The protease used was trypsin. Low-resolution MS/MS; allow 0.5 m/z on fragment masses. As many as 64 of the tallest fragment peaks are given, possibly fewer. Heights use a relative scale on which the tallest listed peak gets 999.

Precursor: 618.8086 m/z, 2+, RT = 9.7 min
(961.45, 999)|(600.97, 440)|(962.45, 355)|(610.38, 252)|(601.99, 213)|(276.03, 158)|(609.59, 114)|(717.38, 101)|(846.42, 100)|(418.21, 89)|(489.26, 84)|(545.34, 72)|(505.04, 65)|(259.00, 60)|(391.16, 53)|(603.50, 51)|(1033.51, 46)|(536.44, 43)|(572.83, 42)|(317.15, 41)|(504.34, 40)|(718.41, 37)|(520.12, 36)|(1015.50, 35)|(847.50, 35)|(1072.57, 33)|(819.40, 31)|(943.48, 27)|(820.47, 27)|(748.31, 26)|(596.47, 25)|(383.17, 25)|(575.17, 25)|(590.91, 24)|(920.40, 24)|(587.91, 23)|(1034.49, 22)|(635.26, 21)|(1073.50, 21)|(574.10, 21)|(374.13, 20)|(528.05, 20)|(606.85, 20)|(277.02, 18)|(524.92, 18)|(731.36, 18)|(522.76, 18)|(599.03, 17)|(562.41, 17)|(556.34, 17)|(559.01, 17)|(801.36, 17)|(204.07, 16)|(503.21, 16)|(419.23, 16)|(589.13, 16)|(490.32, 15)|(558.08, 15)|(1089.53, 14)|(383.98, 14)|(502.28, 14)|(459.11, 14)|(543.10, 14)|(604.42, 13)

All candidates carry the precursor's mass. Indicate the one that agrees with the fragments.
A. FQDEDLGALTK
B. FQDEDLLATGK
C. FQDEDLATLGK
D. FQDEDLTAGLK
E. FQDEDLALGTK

Answer: C (FQDEDLATLGK).

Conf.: 99%
What each peak is: 961.45 -> y9, 962.45 -> y9 M+1, 276.03 -> b2, 609.59 -> precursor-H2O(2+), 717.38 -> y7, 846.42 -> y8, 418.21 -> y4, 489.26 -> y5, 545.34 -> y10(2+), 259.00 -> b2-NH3, 391.16 -> b3, 1033.51 -> b9, 317.15 -> y3, 718.41 -> y7 M+1, 520.12 -> b4, 1015.50 -> b9-H2O, 847.50 -> y8 M+1, 819.40 -> b7, 943.48 -> y9-H2O, 748.31 -> b6, 920.40 -> b8, 1034.49 -> b9 M+1, 635.26 -> b5, 374.13 -> b3-NH3, 204.07 -> y2, 419.23 -> y4 M+1, 490.32 -> y5 M+1